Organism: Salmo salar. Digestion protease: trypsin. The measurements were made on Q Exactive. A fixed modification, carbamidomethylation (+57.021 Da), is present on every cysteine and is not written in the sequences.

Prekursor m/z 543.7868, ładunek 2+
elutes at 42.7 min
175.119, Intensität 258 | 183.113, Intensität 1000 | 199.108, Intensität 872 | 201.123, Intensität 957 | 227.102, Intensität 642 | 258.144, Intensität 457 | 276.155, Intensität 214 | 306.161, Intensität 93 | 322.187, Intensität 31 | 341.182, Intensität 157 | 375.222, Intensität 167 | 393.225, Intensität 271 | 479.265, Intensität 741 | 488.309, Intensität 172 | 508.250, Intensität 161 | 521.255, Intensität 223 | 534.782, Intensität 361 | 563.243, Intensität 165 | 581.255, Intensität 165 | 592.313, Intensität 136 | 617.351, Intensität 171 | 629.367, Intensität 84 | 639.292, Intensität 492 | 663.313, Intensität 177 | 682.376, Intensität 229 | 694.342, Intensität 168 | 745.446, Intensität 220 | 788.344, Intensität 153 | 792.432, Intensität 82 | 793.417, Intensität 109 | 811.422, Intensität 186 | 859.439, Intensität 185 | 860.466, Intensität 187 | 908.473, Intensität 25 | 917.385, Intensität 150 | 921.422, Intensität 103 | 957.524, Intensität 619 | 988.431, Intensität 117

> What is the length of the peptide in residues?
The peptide is 9 residues long.

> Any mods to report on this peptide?
No, nothing to report.

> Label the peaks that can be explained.
276.155  y2
375.222  y3
488.309  y4
617.351  y5
745.446  y6
860.466  y7
957.524  y8
479.265  y8(2+)
227.102  b2
811.422  b7
258.144  y2-H2O
581.255  b5-H2O
694.342  b6-H2O
793.417  b7-H2O
199.108  a2
534.782  precursor-H2O(2+)
341.182  PDK internal
682.376  PDKELV internal

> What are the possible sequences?
EPDKELVEK 99%